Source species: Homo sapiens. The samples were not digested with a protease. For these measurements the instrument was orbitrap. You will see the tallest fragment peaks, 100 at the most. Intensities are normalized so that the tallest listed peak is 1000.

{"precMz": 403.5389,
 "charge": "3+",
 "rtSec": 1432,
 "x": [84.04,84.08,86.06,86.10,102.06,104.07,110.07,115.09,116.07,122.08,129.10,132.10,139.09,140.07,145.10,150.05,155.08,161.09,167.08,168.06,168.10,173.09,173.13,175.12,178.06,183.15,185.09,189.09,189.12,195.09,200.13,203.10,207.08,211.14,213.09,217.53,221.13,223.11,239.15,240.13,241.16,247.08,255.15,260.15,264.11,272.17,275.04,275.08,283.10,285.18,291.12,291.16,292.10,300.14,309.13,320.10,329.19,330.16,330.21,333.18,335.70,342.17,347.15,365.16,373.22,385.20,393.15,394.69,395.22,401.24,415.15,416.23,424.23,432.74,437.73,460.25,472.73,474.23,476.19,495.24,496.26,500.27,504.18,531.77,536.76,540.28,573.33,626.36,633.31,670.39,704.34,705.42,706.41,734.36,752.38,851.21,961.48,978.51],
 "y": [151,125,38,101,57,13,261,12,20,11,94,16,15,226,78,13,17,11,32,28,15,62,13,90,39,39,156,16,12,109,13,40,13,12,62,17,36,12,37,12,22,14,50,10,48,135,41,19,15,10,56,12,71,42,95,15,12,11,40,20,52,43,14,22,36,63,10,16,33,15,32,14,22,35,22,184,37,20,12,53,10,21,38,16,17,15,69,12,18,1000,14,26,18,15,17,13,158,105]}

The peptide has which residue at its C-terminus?
Arginine, i.e. R.

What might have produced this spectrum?
ETNGHPLSTPR
How sure: 99%
Runners-up: none in contention

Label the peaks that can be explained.
84.04 E-H2O immonium; 86.10 L/I immonium; 102.06 a1; 110.07 H immonium; 161.09 ST-CO internal; 175.12 y1; 183.15 PL-CO internal; 189.09 ST internal; 195.09 GH internal; 203.10 a2; 211.14 PL internal; 213.09 b2-H2O; 255.15 y2-NH3; 272.17 y2; 309.13 NGH internal; 335.70 y6++; 373.22 y3; 395.22 y7-H2O++; 424.23 y8-NH3++; 432.74 y8++; 460.25 y4; 531.77 y10-NH3++; 540.28 y10++; 573.33 y5; 670.39 y6; 961.48 y9-NH3; 978.51 y9

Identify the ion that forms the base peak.
m/z 670.39 = y6; the last 6 residues (PLSTPR), charge 1+.

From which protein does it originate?
Scm-like with four MBT domains protein 1 (SFMBT1, Q9UHJ3), residues 444 to 454.

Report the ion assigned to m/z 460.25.
Assignment for m/z 460.25: y4, i.e. the last 4 residues (STPR), charge 1+.

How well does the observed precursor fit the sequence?
The calculated value is m/z 403.5388, and the resulting error is +0.3 ppm.